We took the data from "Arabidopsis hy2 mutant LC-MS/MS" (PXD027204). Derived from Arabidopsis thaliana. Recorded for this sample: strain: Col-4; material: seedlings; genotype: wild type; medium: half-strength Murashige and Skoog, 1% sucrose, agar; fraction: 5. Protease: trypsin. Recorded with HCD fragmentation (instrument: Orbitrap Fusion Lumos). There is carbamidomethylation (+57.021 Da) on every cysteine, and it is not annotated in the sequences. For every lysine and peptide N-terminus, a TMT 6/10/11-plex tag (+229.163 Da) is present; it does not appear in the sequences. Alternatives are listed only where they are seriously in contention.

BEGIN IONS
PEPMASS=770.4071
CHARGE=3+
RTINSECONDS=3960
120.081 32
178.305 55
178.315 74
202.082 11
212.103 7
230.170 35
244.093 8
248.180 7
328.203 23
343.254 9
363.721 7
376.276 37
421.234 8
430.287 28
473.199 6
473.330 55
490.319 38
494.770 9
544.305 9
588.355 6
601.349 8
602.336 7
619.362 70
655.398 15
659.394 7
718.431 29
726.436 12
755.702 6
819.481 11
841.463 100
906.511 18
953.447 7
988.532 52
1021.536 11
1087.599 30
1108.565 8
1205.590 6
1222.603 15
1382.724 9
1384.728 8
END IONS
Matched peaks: 120.081 imm. F, 202.082 internal-NS, 230.170 intact tag, 244.093 internal-EN, 343.254 b1, 376.276 y1, 430.287 b2, 490.319 y2, 601.349 y3-H2O, 602.336 y3-NH3, 619.362 y3, 655.398 b4, 718.431 y4, 726.436 b5, 819.481 y5, 841.463 b6, 906.511 y6, 988.532 b7, 1021.536 y7, 1087.599 b8, 1108.565 y8, 1205.590 y9-NH3, 1222.603 y9
Possible peptides:
* ISPQADFVNSDSTVENK | 99%
Mods: only the fixed ones
Molecular formula: C94[13C]8H163N23[15N]2O35
Monoisotopic mass: 2308.1953 Da
Intensity explained: 66%
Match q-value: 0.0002
Observed mass: 2308.199 Da
Order not shown by the fragments: P3-Q4